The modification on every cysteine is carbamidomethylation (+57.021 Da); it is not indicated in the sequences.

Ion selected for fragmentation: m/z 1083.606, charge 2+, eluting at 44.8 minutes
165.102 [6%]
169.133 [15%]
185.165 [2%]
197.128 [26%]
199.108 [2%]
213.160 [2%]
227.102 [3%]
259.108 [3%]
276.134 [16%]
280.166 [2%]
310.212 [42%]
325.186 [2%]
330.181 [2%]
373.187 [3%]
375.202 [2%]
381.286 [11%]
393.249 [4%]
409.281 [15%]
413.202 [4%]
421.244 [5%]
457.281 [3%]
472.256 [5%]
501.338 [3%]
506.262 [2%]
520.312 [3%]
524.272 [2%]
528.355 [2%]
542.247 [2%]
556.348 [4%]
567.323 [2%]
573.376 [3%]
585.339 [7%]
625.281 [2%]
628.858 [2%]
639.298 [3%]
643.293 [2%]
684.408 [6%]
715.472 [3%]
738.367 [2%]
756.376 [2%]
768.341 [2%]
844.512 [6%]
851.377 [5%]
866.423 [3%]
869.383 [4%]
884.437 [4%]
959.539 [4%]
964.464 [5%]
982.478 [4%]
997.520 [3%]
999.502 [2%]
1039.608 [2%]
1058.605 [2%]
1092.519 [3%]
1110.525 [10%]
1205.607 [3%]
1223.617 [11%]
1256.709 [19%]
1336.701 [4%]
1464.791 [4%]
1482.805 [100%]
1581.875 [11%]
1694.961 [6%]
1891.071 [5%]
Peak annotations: 501.34: y4, 715.47: y6, 844.51: y7, 959.54: y8, 1058.61: y9, 1256.71: y11, 628.86: y11²⁺, 1482.81: y13, 1581.88: y14, 1694.96: y15, 1891.07: y17, 276.13: b2, 373.19: b3, 472.26: b4, 585.34: b5, 684.41: b6, 1464.79: y13-H2O, 259.11: b2-NH3, 169.13: int(PV-CO), 185.17: int(VL-CO), 197.13: int(PV), 199.11: int(PT), 213.16: int(VL), 227.10: int(PE), 310.21: int(PVL), 325.19: int(QPV), 409.28: int(PVLV), 413.20: int(PTVD), 524.27: int(PEPTV), 542.25: int(PTVDE), 639.30: int(PEPTVD), 643.29: int(PTVDET)
Likeliest peptide: FQPVLVPEPTVDETIQILK (99%)
PTMs: none
Formula: C101H164N22O30
Monoisotopic mass: 2165.1984 Da
Cleavages seen: 11 of 18
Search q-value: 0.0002
Protein: Clp R domain-containing protein (LOC112279976, A0A2K1KV10)

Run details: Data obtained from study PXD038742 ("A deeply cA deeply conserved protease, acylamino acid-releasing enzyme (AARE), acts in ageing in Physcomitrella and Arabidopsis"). The peptides come from proteins digested with trypsin. Acquired on Q Exactive.